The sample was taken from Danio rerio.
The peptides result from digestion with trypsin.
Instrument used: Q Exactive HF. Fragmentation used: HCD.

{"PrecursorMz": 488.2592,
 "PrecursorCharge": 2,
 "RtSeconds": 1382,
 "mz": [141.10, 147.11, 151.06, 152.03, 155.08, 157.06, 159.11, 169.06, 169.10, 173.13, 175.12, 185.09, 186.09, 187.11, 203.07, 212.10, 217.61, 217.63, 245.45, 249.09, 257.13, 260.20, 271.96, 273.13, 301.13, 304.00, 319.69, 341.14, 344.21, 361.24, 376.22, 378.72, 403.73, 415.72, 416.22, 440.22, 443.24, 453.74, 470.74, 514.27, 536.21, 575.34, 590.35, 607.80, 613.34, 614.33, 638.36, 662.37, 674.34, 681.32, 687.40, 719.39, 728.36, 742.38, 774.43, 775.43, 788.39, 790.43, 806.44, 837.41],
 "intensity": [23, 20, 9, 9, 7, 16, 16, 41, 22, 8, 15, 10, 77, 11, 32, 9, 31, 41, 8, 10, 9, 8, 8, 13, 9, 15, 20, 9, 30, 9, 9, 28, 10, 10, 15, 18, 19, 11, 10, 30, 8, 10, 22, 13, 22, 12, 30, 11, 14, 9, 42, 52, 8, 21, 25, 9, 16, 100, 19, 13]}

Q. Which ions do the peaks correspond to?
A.
| m/z | ion |
|---|---|
| 147.11 | y(1) |
| 169.06 | b(2)-NH3 |
| 186.09 | b(2) |
| 257.13 | b(3) |
| 260.20 | y(2) |
| 361.24 | y(3) |
| 575.34 | y(5) |
| 662.37 | y(6) |
| 719.39 | y(7) |
| 790.43 | y(8) |

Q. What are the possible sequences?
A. GQAGSDVTIK (prob. 0.99)
Probably co-isolated: TM(ox)TYAHEVAGPNR [z=3] - y(1) 175.12, b(2) 249.09, y(4) 443.24, y(5) 514.27, y(6) 613.34, y(7) 742.38